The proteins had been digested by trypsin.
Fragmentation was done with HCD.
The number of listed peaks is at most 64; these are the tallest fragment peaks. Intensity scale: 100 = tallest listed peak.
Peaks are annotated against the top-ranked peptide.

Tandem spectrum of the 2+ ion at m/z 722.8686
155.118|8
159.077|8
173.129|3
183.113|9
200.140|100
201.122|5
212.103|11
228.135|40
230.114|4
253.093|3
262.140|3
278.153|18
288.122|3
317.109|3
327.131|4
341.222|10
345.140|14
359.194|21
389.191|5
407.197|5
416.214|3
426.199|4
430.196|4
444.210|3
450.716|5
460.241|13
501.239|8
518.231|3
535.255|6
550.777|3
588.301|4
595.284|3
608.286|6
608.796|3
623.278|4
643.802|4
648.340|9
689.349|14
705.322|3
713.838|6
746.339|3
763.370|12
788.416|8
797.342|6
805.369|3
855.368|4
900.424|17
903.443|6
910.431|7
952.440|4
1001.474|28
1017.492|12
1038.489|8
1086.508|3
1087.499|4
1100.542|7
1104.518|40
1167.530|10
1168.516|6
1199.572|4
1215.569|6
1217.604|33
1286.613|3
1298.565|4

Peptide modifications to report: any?
No, nothing to report.

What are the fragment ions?
int(LS-CO) 173.129
int(LS-H2O) 183.113
a2 200.140
int(LS) 201.122
b2 228.135
y2 262.140
int(SND) 317.109
b3 341.222
y3 359.194
int(LSND) 430.196
y4 460.241
y5 588.301
y6 689.349
y7 788.416
y8 903.443
y9 1017.492
y10-H2O 1086.508
y10-NH3 1087.499
y10 1104.518
y11 1217.604

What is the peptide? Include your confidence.
NILSNDVTQTPDK
Certainty: 0.99
Looks chimeric with: GTADVTHDLQEMK (2+), giving b2 159.077, b3 230.114, y2 278.153, b4 345.140, y3 407.197, b5 444.210, y4 535.255, y5 648.340, y6 763.370, b8 797.342, y7 900.424, b9 910.431, y8 1001.474, b10 1038.489, y9 1100.542, b11 1167.530, y10 1215.569, y11 1286.613, b12 1298.565